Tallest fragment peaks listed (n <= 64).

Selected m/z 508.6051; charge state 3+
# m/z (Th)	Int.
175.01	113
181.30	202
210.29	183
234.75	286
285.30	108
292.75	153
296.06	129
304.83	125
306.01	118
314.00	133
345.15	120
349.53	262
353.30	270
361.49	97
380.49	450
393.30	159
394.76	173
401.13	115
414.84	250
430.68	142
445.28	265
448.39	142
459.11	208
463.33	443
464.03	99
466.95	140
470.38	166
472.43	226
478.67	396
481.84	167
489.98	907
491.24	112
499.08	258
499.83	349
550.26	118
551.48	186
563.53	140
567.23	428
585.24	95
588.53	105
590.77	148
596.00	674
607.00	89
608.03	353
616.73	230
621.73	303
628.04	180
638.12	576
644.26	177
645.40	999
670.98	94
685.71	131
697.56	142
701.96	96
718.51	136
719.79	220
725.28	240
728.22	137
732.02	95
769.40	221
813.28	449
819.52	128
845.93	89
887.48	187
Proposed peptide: AYVEEKVAAIESSK (confidence 85%); or other (confidence 15%)
Modified residues: none
Calculated monoisotopic mass: 1522.7879 Da
Mass error: +3.7 ppm
Intensity explained: 18%
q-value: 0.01
Protein: CarD family transcriptional regulator (C8U37_11287, A0A2T5IJ16)
Location: 157-170
Order not fixed by the main ion series: A1-Y2, K6-V7, A8-K14
Identified fragments: {"353.30": "y7(2+)", "463.33": "b4", "466.95": "y9(2+)", "596.00": "y11(2+)", "645.40": "y12(2+)", "819.52": "b7"}

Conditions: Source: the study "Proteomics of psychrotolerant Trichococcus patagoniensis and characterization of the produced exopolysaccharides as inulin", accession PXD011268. The specimen is from Trichococcus patagoniensis. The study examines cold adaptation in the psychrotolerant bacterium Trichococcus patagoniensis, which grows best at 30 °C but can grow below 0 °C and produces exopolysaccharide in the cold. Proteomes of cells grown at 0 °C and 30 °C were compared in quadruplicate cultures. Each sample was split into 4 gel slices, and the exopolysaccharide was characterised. Conditions of this sample: strain: DSM 18806T; material: cells; treatment: growth at 0 °C; extract: French press lysate, in-gel tryptic digest; fraction: gel slice d. Digestion: trypsin. Recorded with CID fragmentation (instrument: LTQ Orbitrap). The fragment scans are low resolution (about ±0.5 m/z).